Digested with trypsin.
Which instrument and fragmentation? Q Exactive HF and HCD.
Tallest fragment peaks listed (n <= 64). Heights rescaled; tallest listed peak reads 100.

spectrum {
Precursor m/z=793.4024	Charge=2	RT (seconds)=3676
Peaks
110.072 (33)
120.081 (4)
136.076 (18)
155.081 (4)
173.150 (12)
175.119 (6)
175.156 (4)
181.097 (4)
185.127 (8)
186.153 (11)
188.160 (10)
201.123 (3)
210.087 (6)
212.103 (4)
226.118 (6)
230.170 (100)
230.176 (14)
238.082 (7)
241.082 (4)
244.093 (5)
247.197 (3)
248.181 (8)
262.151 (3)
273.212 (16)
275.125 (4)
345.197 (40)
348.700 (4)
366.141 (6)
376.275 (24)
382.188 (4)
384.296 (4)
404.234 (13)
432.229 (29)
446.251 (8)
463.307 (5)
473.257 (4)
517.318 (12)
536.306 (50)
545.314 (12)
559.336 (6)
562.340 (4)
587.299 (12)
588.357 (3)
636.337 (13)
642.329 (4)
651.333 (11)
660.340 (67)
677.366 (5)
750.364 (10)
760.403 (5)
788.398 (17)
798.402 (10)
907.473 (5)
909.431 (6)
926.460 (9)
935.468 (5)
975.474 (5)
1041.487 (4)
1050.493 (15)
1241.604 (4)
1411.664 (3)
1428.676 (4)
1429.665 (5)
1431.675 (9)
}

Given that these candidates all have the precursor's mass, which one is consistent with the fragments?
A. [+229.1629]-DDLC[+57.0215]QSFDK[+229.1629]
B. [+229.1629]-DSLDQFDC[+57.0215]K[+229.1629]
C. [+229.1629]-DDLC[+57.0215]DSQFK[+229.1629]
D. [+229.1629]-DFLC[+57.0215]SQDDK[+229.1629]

The answer is B. b and y ions matched to peaks: 3 for A, 14 for B, 3 for C and 3 for D.

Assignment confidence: 99%
Peaks accounted for: 376.275 y1, 536.306 y2, 651.333 y3, 798.402 y4, 926.460 y5, 1041.487 y6, 1241.604 y8, 345.197 b1, 432.229 b2, 545.314 b3, 660.340 b4, 788.398 b5, 935.468 b6, 1050.493 b7, 909.431 y5-NH3, 642.329 b4-H2O, 404.234 a2, 517.318 a3, 760.403 a5, 907.473 a6, 201.123 int. SL, 244.093 int. DQ, 120.081 imm. F, 230.170 cleaved tag